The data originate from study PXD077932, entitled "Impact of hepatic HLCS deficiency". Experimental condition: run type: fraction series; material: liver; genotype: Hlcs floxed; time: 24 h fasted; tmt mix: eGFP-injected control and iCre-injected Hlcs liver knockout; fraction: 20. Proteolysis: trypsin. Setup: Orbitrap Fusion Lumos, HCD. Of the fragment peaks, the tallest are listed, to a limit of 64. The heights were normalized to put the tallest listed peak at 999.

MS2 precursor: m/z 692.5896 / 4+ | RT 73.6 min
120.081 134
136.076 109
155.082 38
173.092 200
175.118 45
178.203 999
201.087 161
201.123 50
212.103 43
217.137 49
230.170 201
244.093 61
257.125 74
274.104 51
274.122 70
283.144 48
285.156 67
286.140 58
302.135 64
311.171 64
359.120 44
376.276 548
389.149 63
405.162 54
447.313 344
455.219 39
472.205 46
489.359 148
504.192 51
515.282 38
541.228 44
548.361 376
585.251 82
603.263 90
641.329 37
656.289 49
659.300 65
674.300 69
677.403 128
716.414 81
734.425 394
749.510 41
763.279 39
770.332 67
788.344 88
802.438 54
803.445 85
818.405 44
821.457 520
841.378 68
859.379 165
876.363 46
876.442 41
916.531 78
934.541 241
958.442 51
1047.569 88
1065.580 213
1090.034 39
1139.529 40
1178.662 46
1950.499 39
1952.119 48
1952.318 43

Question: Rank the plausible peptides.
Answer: AETSDVANAVLDGADC(+57.02)IMLSGETAK(+229.16) 0.99

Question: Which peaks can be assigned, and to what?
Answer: 173.092 -> a2 | 201.087 -> b2 | 201.123 -> int(LS) | 230.170 -> cleaved tag | 244.093 -> int(DGA) | 257.125 -> int(ANA) | 274.104 -> int(SGE) | 274.122 -> int(C(+57.02)I) | 285.156 -> int(VAN) | 286.140 -> int(DVA) | 302.135 -> b3 | 359.120 -> int(DGAD) | 376.276 -> y1 | 389.149 -> int(DC(+57.02)I) | 405.162 -> int(C(+57.02)IM) | 447.313 -> y2 | 504.192 -> b5 | 548.361 -> y3 | 585.251 -> b6-H2O | 603.263 -> b6 | 656.289 -> b7-H2O | 674.300 -> b7 | 677.403 -> y4 | 716.414 -> y5-H2O | 734.425 -> y5 | 770.332 -> b8-H2O | 788.344 -> b8 | 803.445 -> y6-H2O | 821.457 -> y6 | 859.379 -> b9 | 916.531 -> y7-H2O | 934.541 -> y7 | 958.442 -> b10 | 1047.569 -> y8-H2O | 1065.580 -> y8 | 1178.662 -> y9

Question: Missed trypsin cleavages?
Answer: No, none.

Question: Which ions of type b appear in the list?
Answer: b2, b3, b5, b6, b7, b8, b9 and b10.

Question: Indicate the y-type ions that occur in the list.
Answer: y1, y2, y3, y4, y5, y6, y7, y8 and y9.

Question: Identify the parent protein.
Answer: Pyruvate kinase PKLR (Pklr, P53657), residues 386 to 410.